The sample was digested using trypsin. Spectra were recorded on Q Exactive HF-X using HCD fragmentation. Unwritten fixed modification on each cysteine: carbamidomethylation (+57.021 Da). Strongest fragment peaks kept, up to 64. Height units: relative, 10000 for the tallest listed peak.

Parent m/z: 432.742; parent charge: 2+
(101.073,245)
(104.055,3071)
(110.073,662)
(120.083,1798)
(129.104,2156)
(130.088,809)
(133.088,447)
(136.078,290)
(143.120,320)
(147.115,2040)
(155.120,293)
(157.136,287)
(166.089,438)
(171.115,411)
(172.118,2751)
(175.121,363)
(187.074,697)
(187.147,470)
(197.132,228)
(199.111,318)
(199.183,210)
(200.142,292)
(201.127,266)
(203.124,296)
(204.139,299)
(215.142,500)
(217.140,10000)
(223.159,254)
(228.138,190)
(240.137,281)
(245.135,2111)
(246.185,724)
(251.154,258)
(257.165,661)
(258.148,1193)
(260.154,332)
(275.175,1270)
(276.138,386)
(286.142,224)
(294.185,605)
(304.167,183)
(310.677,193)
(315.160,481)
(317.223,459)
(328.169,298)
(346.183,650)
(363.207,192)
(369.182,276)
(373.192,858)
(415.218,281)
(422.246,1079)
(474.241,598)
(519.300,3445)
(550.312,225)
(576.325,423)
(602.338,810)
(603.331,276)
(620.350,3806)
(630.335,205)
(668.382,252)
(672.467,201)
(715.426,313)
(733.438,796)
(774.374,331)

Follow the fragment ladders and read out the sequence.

Charge 2+ and m/z 432.742 put the neutral mass of the precursor at 863.469 Da.

y series, C-terminal end first, starting from the mass of water plus a proton (19.018):
y1 147.115: +128.097 = K
y2 275.175: +128.060 = Q
y3 422.246: +147.071 = F
y4 519.300: +97.054 = P
y5 620.350: +101.050 = T
y6 733.438: +113.088 = L/I
Step from the last y ion to MH+: 131.04 = M

Reading the b ions from the N-terminus, with a proton (1.007) as the start:
b2 245.135: +244.128 = a gap, perhaps F + P, or L/I + M
b3 346.183: +101.048 = T

Spectrum assigned to MITPFQK (calc. 863.458 Da). Telling L from I takes more than these masses.

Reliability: confident, 99%
Peaks accounted for: {"101.07": "imm(Q)", "104.06": "imm(M)", "120.08": "imm(F)", "129.10": "y1-H2O", "130.09": "y1-NH3", "147.12": "y1", "171.12": "internal TP-CO", "187.15": "internal IT-CO", "197.13": "internal IT-H2O", "199.11": "internal TP", "215.14": "internal IT", "217.14": "a2", "245.14": "b2", "257.17": "y2-H2O", "258.15": "y2-NH3", "260.15": "y4²⁺", "275.18": "y2", "276.14": "internal FQ", "310.68": "y5²⁺", "346.18": "b3", "373.19": "internal PFQ", "422.25": "y3", "474.24": "internal TPFQ", "519.30": "y4", "602.34": "y5-H2O", "620.35": "y5", "715.43": "y6-H2O", "733.44": "y6"}